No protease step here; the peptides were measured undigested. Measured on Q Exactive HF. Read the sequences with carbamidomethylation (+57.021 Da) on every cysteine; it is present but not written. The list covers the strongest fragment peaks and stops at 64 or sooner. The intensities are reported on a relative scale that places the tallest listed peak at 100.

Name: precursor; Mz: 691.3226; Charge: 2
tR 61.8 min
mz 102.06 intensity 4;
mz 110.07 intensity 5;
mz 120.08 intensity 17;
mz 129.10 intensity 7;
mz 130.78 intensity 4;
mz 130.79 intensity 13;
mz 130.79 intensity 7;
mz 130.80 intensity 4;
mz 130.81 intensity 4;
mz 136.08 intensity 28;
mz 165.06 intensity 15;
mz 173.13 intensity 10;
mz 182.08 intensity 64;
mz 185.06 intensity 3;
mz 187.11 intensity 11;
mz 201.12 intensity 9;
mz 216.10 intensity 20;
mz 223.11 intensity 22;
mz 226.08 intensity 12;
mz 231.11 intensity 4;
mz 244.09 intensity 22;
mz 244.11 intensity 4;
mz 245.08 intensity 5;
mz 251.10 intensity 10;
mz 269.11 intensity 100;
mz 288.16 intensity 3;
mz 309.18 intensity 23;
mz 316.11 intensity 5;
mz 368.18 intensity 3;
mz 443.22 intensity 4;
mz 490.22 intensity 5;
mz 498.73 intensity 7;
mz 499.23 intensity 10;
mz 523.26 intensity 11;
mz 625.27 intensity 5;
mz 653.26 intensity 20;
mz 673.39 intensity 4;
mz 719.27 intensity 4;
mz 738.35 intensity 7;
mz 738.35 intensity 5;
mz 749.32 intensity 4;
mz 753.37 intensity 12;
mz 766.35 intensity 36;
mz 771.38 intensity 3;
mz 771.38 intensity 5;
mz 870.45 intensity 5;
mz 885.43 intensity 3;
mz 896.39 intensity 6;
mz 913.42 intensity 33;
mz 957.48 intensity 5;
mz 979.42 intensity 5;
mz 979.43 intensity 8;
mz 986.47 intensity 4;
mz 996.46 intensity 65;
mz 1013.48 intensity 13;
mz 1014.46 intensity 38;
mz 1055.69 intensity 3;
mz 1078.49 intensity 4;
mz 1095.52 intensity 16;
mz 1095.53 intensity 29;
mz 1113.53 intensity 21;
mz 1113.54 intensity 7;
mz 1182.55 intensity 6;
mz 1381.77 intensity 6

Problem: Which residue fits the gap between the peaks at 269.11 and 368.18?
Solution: The difference is 99.07, which corresponds to valine (V), residue mass 99.07.

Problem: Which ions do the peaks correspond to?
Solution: 182.08: y1 +Y | 269.11: y2 +S | 368.18: y3 +V | 244.09: b2 +NE | 653.26: b6 | 766.35: b7 +I | 913.42: b8 +F | 1014.46: b9 +T | 1113.53: b10 +V | 251.10: y2-H2O | 226.08: b2-H2O | 749.32: b7-NH3 | 896.39: b8-NH3 | 996.46: b9-H2O | 498.73: b9-H2O(2+) | 1095.52: b10-H2O | 1182.55: b11-H2O | 216.10: a2 | 625.27: a6 | 738.35: a7 | 885.43: a8 | 986.47: a9 | 173.13: int. TV-CO | 187.11: int. VS | 201.12: int. TV | 288.16: int. TVS | 102.06: immonium E | 110.07: immonium H | 120.08: immonium F | 136.08: immonium Y

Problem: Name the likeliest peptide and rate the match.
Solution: NEGSQHIFTVSY (very high, 99%)

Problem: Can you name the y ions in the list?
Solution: y1, y2 and y3.

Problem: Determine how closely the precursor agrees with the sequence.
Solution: The calculated value is m/z 691.3228, and the resulting error is -0.3 ppm.